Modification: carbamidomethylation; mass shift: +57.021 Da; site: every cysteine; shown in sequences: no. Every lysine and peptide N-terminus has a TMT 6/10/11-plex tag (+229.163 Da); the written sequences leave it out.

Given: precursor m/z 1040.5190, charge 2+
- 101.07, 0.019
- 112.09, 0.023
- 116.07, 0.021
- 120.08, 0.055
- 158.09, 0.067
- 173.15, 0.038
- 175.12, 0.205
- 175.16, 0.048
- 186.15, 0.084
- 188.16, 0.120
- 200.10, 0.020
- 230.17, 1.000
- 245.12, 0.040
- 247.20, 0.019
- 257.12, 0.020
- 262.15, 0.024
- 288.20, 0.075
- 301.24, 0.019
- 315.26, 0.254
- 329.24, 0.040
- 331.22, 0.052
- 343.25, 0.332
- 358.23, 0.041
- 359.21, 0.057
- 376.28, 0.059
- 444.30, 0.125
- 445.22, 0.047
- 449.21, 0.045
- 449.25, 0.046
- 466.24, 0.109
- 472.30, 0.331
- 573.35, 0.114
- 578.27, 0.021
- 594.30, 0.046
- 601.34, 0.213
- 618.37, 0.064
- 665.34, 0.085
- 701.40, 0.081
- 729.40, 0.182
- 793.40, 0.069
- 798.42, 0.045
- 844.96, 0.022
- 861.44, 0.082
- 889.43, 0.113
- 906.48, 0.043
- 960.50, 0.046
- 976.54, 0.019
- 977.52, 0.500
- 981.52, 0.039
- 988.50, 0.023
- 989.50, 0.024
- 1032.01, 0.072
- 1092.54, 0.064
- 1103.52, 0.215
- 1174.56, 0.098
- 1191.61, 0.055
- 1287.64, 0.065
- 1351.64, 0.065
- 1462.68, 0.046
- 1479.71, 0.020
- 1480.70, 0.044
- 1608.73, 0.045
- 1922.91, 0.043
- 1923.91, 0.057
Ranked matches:
1. LEEQCVDALQAQGFSR (prob. 99%)
Chemical formula: C85[13C]4H143N24[15N]O30S; Monoisotopic mass: 2079.0258 Da; Bond coverage: 14 of 15; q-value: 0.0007; Species: Mus musculus; Neutral mass: 2079.023 Da; Residues whose order the peaks leave open: G13-F14
Explained peaks: 175.12 = y_1, 262.15 = y_2, 466.24 = y_4, 594.30 = y_5, 665.34 = y_6, 793.40 = y_7, 906.48 = y_8, 977.52 = y_9, 1092.54 = y_10, 1191.61 = y_11, 1351.64 = y_12, 1479.71 = y_13, 1608.73 = y_14, 343.25 = b_1, 472.30 = b_2, 601.34 = b_3, 729.40 = b_4, 889.43 = b_5, 988.50 = b_6, 1103.52 = b_7, 1174.56 = b_8, 1287.64 = b_9, 158.09 = y_1-NH3, 245.12 = y_2-NH3, 449.21 = y_4-NH3, 960.50 = y_9-NH3, 1462.68 = y_13-NH3, 315.26 = a_1, 444.30 = a_2, 573.35 = a_3, 701.40 = a_4, 861.44 = a_5, 1032.01 = parent-NH3²⁺, 200.10 = internal-QA, 257.12 = internal-AQG, 101.07 = immonium Q, 112.09 = immonium R-NH3, 120.08 = immonium F, 230.17 = intact tag, 989.50 = b_6 isotope

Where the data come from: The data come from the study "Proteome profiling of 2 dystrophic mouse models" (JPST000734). This one is from Mus musculus. The sample: strain: C57BL/6 background; material: tibialis anterior muscle; health: mixed: healthy and Duchenne muscular dystrophy models; time: 16 weeks of age; multiplexed genotypes: wild type, mdx, mdx52 (3 mice each); fraction: IEF fraction 21. The proteins were cleaved with trypsin. Data were collected with HCD fragmentation on Q Exactive.